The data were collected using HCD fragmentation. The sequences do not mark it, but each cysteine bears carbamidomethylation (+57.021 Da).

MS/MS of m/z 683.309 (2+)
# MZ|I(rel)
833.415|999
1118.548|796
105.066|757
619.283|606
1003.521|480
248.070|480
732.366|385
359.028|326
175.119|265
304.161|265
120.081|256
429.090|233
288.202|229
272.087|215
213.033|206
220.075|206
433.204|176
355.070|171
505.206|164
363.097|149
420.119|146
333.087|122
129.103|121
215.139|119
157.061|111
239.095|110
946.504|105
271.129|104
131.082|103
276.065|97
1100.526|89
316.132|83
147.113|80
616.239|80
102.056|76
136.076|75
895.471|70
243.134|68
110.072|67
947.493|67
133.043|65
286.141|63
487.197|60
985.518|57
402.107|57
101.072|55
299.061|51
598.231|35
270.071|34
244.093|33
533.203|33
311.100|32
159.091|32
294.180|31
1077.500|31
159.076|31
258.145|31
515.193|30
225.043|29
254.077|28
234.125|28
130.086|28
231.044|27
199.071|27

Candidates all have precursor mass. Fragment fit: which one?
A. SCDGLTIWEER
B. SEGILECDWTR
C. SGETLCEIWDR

A.

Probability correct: 0.99
What each peak is:
* 102.06 = imm(E)
* 133.04 = imm(C(cam))
* 159.09 = imm(W)
* 175.12 = y1
* 215.14 = int. LT
* 220.08 = a2
* 248.07 = b2
* 276.07 = int. CD
* 286.14 = int. DGL
* 304.16 = y2
* 316.13 = int. WE
* 333.09 = int. CDG
* 363.10 = b3
* 402.11 = b4-18
* 420.12 = b4
* 433.20 = y3
* 505.21 = a5
* 515.19 = b5-18
* 533.20 = b5
* 616.24 = b6-18
* 619.28 = y4
* 732.37 = y5
* 833.42 = y6
* 946.50 = y7
* 985.52 = y8-18
* 1003.52 = y8
* 1118.55 = y9